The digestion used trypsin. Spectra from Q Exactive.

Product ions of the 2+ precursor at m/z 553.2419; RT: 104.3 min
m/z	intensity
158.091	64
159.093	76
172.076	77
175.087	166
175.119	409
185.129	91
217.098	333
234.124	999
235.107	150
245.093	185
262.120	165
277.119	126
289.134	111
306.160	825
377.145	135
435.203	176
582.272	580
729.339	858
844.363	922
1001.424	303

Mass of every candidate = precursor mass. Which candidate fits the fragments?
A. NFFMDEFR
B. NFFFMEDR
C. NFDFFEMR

C: NFDFFEMR. Matched b and y ions per candidate: 3 for A, 3 for B and 8 for C.

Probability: 99%
Explained peaks: y1-17 = 158.09 | y1 = 175.12 | a2 = 234.12 | b2-17 = 245.09 | b2 = 262.12 | int FE = 277.12 | y2-17 = 289.13 | y2 = 306.16 | b3 = 377.15 | y3 = 435.20 | y4 = 582.27 | y5 = 729.34 | y6 = 844.36